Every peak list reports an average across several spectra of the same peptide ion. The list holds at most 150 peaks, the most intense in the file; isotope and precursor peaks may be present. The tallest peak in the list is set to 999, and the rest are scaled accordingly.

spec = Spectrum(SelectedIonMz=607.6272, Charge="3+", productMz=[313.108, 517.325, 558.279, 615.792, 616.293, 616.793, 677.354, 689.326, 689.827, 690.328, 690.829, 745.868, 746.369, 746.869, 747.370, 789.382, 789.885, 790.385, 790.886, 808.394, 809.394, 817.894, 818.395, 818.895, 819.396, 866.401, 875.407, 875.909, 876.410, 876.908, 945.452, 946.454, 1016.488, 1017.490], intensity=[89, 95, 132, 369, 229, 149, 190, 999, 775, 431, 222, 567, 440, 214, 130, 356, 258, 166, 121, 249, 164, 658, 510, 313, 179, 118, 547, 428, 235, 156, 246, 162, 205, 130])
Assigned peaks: 517.325 = y5+; 677.354 = y6+ +C[Carbamidomethyl]; 808.394 = y7+ +M; 945.452 = y8+ +H; 1016.488 = y9+ +A; 558.279 = y10++ +V; 615.792 = y11++ +D; 689.326 = y12++ +F; 745.868 = y13++ +L; 789.382 = y14++ +S; 817.894 = y15++ +G; 875.407 = y16++ +N[Deamidated]; 866.401 = y16-H2O++; 313.108 = b4-H2O+; 616.293 = y11++ M+1; 616.793 = y11++ M+2; 689.827 = y12++ M+1; 690.328 = y12++ M+2; 690.829 = y12++ M+3; 746.369 = y13++ M+1; 746.869 = y13++ M+2; 747.370 = y13++ M+3; 789.885 = y14++ M+1; 790.385 = y14++ M+2; 790.886 = y14++ M+3; 809.394 = y7+ M+1; 818.395 = y15++ M+1; 818.895 = y15++ M+2; 819.396 = y15++ M+3; 875.909 = y16++ M+1; 876.410 = y16++ M+2; 876.908 = y16++ M+3; 946.454 = y8+ M+1; 1017.490 = y9+ M+1
Putative peptide: AN[Deamidated]GSLFDVAHMC[Carbamidomethyl]GLSLK
Estimated probability: 99%
Formula: C78H125N21O25S2 | Calculated monoisotopic mass: 1819.8597 Da | Stretches of unproven order: G13-K17

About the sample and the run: The sample under study is from Zea mays. Fragmentation was carried out by CID.